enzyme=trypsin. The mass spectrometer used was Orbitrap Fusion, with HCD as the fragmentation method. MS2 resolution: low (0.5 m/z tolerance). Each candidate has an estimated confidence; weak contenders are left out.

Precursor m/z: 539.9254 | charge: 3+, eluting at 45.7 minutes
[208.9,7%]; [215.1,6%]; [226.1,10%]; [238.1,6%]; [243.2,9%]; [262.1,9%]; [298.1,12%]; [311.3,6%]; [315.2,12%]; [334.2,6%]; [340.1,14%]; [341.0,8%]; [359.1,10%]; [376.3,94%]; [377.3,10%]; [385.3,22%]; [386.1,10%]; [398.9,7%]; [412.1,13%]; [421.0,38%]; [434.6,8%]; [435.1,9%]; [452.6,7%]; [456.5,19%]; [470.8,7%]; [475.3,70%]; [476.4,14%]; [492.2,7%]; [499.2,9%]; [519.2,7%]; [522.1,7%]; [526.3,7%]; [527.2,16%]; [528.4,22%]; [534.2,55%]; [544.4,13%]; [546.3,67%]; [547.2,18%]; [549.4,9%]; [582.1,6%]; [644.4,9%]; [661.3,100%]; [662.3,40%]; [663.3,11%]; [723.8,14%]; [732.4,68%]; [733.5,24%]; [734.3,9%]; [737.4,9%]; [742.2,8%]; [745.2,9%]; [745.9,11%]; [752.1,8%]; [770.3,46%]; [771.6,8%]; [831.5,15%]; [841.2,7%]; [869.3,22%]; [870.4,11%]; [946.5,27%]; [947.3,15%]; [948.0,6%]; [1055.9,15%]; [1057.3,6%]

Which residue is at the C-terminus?
R (arginine).

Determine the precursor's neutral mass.
1616.754 Da, from (m/z − 1.00728) × 3.

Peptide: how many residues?
Its length is 14 residues.

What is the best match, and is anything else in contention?
QNDWKDVADAVNSR
How sure: 0.99

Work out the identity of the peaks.
a2 (215.1); b2-17 (226.1); y4(2+) (238.1); b2 (243.2); y2 (262.1); b3-18 (340.1); y10(3+) or y3-17 (359.1); y3 (376.3); y3 13C (377.3); y11(3+) (421.0); y4 (475.3); y4 13C (476.4); b4-18 (526.3); b4-17 (527.2); parent-18(3+) (534.2); b4 (544.4); y5 (546.3); y5 13C (547.2); y6-17 or a5 (644.4); y6 (661.3); y6 13C (662.3); y7 (732.4); y7 13C (733.5); y8 (831.5); y9 (946.5); y9 13C (947.3)

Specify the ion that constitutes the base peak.
The peak at m/z 661.3 belongs to y6, i.e. the last 6 residues (DAVNSR), charge 1+.

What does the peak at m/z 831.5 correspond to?
m/z 831.5 = y8; the last 8 residues (VADAVNSR), charge 1+.